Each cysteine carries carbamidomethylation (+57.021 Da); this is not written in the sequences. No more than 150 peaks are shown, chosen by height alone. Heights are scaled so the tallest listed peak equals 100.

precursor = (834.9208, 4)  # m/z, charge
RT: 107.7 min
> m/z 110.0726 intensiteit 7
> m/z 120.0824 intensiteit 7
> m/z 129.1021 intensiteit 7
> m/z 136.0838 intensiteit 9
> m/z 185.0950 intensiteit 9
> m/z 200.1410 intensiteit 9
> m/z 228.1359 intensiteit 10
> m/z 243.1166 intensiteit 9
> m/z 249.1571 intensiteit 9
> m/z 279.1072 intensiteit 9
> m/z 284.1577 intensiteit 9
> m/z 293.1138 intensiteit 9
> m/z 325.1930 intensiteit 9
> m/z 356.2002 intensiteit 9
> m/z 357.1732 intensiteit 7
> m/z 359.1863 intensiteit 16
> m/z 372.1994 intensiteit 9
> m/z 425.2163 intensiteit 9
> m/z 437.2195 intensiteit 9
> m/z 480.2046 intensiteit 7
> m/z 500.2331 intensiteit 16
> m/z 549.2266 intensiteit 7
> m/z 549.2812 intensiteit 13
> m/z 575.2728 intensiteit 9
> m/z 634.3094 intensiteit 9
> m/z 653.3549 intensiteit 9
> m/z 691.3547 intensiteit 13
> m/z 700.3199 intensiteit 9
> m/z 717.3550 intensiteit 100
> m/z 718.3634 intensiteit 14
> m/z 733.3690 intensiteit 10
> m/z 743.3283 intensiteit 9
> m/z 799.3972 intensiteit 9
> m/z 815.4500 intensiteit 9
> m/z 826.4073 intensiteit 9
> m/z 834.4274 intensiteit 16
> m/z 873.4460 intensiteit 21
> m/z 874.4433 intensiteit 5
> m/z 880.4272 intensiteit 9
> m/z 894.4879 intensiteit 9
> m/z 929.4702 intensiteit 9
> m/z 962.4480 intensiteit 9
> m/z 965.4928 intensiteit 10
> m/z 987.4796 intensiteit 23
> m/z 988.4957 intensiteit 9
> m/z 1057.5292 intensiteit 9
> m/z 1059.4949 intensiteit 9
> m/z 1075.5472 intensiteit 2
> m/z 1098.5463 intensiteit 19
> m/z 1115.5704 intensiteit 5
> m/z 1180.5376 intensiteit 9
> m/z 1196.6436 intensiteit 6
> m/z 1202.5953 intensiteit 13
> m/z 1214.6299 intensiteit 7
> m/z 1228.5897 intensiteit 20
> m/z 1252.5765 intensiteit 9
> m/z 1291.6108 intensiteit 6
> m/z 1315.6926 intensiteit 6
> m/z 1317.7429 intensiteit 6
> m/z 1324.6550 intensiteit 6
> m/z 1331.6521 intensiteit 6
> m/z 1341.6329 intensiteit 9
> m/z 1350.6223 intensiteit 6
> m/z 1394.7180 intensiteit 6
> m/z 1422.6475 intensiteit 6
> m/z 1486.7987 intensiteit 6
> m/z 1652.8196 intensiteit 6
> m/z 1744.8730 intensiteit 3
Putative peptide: GSTLQEELQAGNIYIVDYEILNGVPAASSER (toss-up)
Peaks accounted for: [(359.1863, "b4"), (437.2195, "y9(2+)"), (500.2331, "int(LQEE)"), (700.3199, "y7-NH3"), (717.3550, "y7"), (718.3634, "y7 13C"), (799.3972, "y8-NH3"), (873.4460, "y9"), (874.4433, "y9 13C"), (987.4796, "y10"), (1057.5292, "b10"), (1196.6436, "y12-NH3"), (1228.5897, "b12"), (1324.6550, "b13-NH3")]

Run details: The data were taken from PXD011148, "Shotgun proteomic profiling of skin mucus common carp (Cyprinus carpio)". Species sampled: Cyprinus carpio. Sample details: material: skin mucus; treatment: non-exposed control; group: non-exposed control. Protease for the digest: trypsin. The measurements were made on TripleTOF 5600.